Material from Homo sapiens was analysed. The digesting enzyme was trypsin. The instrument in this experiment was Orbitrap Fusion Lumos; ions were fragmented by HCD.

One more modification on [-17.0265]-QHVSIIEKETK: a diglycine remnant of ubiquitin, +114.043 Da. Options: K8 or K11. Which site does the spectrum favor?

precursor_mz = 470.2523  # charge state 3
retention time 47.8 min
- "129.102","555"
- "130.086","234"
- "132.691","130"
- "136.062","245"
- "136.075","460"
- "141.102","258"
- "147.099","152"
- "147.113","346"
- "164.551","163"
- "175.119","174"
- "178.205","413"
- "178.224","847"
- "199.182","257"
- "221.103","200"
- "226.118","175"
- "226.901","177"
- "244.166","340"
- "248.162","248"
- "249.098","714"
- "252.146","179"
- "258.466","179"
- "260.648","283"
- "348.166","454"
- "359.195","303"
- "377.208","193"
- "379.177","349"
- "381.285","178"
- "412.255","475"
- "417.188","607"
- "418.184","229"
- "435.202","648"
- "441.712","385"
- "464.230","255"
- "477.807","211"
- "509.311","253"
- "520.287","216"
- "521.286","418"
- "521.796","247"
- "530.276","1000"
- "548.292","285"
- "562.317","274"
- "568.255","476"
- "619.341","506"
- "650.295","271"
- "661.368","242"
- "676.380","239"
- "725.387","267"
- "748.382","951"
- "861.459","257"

K8 is the site: [-17.0265]-QHVSIIEK[+114.0429]ETK. For y1+ at 147.113, y2+ at 248.162 and y3+ at 377.208, K8 gives a match and placement on K11 gives none.

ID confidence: 99%
Identified fragments: y1+ +K 147.11, y2+ +T 248.16, y3+ +E 377.21, y4+ +K[+114.0429] 619.34, y5+ +E 748.38, y6+ +I 861.46, b2+ +[-17.0265]-QH 249.10, b3+ +V 348.17, b4+ +S 435.20, b5+ +I 548.29, b6+ +I 661.37, y1-H2O+ 129.10, y1-NH3+ 130.09, y3-H2O+ 359.20, b4-H2O+ 417.19, b5-H2O+ 530.28, a2+ 221.10, a5+ 520.29